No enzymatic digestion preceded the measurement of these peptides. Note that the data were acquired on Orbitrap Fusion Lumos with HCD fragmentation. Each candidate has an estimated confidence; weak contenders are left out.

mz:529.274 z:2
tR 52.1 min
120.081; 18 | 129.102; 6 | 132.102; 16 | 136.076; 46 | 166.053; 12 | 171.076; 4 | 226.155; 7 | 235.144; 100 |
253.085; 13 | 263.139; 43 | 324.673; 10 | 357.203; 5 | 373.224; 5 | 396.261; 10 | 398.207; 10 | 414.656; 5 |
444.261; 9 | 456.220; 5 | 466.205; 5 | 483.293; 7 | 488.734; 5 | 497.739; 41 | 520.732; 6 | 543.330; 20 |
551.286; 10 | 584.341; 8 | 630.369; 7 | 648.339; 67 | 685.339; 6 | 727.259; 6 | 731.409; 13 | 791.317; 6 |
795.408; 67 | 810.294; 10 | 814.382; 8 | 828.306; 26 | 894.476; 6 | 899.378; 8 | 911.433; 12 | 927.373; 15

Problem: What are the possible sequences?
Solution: YVFPKAVSM[Oxidation] (very high)

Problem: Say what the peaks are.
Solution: {"F immonium": 120.081, "Y immonium": 136.076, "y1": 166.053, "int PK": 226.155, "a2": 235.144, "y2": 253.085, "b2": 263.139, "y6²⁺": 324.673, "int FPK": 373.224, "int PKAV": 396.261, "y7²⁺": 398.207, "int FPKA": 444.261, "int PKAVS": 483.293, "y5": 551.286, "y6-CH4SO": 584.341, "y6": 648.339, "y7-CH4SO": 731.409, "y7": 795.408, "y8": 894.476}

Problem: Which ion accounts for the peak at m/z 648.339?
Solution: The identity of the m/z 648.339 peak is y6: the last 6 residues (PKAVSM), charge 1+.

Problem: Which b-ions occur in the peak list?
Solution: b2.